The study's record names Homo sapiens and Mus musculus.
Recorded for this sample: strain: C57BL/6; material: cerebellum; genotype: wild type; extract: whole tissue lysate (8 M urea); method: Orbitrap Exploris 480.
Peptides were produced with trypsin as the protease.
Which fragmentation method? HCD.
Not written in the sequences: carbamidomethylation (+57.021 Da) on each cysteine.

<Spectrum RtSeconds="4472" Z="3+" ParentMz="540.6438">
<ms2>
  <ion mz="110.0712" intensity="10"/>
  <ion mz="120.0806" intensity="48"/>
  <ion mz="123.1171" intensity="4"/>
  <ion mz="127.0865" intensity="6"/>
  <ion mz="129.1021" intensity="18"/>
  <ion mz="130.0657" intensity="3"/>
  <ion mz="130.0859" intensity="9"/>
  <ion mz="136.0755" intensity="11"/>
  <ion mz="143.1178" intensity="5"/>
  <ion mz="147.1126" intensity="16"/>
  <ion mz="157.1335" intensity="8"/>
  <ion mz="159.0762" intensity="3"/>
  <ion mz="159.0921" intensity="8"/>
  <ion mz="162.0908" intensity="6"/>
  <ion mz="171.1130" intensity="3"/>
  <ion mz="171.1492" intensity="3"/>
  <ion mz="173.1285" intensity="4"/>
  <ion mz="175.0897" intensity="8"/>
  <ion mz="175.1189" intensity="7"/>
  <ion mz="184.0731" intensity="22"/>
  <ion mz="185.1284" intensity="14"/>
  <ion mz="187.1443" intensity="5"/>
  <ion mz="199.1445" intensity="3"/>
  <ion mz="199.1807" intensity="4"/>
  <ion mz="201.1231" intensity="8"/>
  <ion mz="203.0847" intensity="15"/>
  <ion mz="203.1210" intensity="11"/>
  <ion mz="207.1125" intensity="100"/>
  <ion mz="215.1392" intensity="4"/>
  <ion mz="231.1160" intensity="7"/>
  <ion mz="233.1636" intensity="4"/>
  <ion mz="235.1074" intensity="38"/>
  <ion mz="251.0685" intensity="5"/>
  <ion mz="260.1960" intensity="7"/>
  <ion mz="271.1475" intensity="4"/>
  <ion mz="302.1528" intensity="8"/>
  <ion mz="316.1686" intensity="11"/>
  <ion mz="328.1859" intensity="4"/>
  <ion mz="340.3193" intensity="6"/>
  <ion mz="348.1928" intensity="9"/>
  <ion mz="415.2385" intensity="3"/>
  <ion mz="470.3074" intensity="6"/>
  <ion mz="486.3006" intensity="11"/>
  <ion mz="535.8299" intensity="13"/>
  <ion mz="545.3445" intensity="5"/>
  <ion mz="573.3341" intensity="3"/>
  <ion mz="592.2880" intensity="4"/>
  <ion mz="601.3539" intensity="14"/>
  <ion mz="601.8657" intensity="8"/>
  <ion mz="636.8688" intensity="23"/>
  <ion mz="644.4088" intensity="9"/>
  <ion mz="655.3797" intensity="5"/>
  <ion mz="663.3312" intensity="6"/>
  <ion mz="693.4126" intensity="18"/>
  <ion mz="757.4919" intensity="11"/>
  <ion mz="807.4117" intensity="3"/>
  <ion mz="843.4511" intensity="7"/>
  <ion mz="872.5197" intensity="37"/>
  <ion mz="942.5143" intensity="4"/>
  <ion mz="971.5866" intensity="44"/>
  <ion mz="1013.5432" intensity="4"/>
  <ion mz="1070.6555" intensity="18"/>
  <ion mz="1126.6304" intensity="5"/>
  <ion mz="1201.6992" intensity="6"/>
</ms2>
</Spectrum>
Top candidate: SFLAMVVDIVRELK
Conf.: confident
Not ruled out: none found
Mods: none
Mass error: -1.3 ppm
Explained intensity: 74%
From protein: Pyridoxal kinase (Pdxk, Q8K183)
Observed mass: 1618.910 Da
Residues the ladder does not order: S1-F2, R11-E12
Peak labels: immonium F 120.0806; y1-H2O 129.1021; y1-NH3 130.0859; y1 147.1126; int(LA-CO) 157.1335; int(VV-CO) 171.1492; int(AM-CO) 175.0897; int(LA) 185.1284; int(VV) 199.1445; int(AM) 203.0847; int(MV-CO) 203.1210; a2 207.1125; int(MV) 231.1160; b2 235.1074; y2 260.1960; int(AMV) 302.1528; int(LAM) 316.1686; int(VDI) 328.1859; b3 348.1928; int(LAMV) 415.2385; y8^2 486.3006; y9^2 535.8299; y4 545.3445; y10^2 601.3539; y11^2 636.8688; y5 644.4088; y12^2 693.4126; y6 757.4919; y7 872.5197; y8 971.5866; y9 1070.6555; y10 1201.6992